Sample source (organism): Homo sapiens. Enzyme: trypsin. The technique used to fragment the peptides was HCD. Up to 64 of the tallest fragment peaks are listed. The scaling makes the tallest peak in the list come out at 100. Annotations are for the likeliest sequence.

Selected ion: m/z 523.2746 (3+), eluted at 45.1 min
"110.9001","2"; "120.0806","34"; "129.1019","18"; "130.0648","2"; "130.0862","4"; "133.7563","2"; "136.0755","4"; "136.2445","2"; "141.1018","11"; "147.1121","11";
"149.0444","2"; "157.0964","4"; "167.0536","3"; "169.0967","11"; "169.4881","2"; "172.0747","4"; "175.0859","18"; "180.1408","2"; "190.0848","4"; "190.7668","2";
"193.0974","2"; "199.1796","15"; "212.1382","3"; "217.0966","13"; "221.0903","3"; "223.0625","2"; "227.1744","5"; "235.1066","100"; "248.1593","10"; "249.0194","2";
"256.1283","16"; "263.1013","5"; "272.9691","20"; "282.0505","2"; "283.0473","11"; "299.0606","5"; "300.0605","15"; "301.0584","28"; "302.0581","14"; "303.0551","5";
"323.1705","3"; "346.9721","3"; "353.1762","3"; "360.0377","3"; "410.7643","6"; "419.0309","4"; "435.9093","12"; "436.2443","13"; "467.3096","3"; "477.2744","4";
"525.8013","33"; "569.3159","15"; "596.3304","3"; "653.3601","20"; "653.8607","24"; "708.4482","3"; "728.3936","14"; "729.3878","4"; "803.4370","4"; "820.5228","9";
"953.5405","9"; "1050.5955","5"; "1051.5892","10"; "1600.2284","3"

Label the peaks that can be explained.
120.0806 → immonium F
129.1019 → y1-H2O
130.0862 → y1-NH3
136.0755 → immonium Y
141.1018 → internal-PA-CO
147.1121 → y1
169.0967 → internal-PA
193.0974 → internal-GY-CO
221.0903 → internal-GY
235.1066 → a2
248.1593 → y2
256.1283 → internal-PAS
263.1013 → b2
435.9093 → y12 3+
436.2443 → y12 3+ isotope
477.2744 → y8 2+
525.8013 → y9 2+
569.3159 → y10 2+
653.3601 → y12 2+
653.8607 → y12 2+ isotope
728.3936 → y6
953.5405 → y8
1050.5955 → y9

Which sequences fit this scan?
DFPASPPKGYFLTK
Confidence: 99%
Not ruled out: none found